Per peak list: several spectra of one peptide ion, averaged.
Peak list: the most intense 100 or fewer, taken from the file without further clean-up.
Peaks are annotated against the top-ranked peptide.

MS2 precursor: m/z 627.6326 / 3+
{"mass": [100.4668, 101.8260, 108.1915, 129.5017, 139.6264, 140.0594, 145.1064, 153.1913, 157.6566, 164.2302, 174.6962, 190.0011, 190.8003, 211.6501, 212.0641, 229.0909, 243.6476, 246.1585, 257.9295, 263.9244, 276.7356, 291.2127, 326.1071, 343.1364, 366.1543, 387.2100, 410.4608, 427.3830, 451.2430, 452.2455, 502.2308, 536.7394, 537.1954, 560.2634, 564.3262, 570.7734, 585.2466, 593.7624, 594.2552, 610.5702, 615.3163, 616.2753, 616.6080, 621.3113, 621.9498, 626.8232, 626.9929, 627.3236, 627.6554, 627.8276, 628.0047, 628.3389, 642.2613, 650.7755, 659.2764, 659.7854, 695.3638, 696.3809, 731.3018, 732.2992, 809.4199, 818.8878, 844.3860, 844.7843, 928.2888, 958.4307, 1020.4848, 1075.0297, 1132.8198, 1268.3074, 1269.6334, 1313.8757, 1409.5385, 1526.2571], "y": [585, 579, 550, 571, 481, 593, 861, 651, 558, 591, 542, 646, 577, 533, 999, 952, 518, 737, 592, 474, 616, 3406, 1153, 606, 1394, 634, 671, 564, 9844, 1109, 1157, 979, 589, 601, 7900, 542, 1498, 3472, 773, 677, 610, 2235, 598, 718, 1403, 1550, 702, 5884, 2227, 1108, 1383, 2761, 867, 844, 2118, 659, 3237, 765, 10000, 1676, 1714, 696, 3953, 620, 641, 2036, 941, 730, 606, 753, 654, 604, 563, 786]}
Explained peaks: 291.2127 (y1 +K(+144.10)); 451.2430 (y2 +C(+57.02)); 564.3262 (y3 +L); 695.3638 (y4 +M); 387.2100 (b2 +(+144.10)-NQ); 502.2308 (b3 +D); 616.2753 (b4 +N); 731.3018 (b5 +D); 844.3860 (b6 +I); 958.4307 (b7 +N); 621.9498 (prec-NH3+++); 229.0909 (internal-NN); 343.1364 (internal-NNN); 145.1064 (whole tag); 452.2455 (y2 isotope); 732.2992 (b5 isotope)
Putative peptide: (+144.10)-NQDNDINNNMLC(+57.02)K(+144.10) (confidence 99%)
Chemical formula: C69[13C]6H125N23[15N]2O27S2; Monoisotopic mass: 1879.8760 Da; Bond coverage: 10 of 12

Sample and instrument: organism=Plasmodium falciparum. The experiment used HCD for fragmentation.